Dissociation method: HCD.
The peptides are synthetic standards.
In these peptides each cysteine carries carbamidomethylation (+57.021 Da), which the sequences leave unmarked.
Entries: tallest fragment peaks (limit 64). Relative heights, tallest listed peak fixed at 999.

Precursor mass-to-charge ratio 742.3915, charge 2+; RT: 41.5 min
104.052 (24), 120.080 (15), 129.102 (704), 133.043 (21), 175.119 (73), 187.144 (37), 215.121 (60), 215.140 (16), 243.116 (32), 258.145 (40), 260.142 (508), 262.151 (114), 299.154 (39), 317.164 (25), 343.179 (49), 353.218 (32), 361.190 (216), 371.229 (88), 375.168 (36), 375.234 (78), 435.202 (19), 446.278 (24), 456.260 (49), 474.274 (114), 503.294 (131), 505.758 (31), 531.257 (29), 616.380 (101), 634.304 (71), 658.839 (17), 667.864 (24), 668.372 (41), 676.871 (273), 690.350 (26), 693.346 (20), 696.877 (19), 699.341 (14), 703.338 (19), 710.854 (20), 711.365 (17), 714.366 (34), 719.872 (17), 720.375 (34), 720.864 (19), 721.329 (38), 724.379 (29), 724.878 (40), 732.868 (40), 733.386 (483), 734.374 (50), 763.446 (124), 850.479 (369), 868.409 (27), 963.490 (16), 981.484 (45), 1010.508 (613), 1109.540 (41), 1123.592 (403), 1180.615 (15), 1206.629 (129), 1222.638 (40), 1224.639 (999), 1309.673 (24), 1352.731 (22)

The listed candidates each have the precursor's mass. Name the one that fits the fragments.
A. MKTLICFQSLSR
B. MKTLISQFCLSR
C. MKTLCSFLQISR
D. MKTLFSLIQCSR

C, sequence MKTLCSFLQISR. Count of matched b and y ions: 15 for A, 15 for B, 22 for C and 13 for D.

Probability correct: 99%
Explained peaks: 175.119 is y(1), 262.151 is y(2), 375.234 is y(3), 503.294 is y(4), 616.380 is y(5), 763.446 is y(6), 850.479 is y(7), 1010.508 is y(8), 505.758 is y(8)^2+, 1123.592 is y(9), 1224.639 is y(10), 1352.731 is y(11), 676.871 is y(11)^2+, 260.142 is b(2), 361.190 is b(3), 474.274 is b(4), 634.304 is b(5), 868.409 is b(7), 981.484 is b(8), 1109.540 is b(9), 1222.638 is b(10), 1309.673 is b(11), 1206.629 is y(10)-18, 667.864 is y(11)-18^2+, 243.116 is b(2)-17, 343.179 is b(3)-18, 456.260 is b(4)-18, 446.278 is a(4), 733.386 is precursor-18^2+, 187.144 is int. TL-28, 215.140 is int. TL, 375.168 is int. TLC, 104.052 is M immonium, 120.080 is F immonium, 133.043 is C(cam) immonium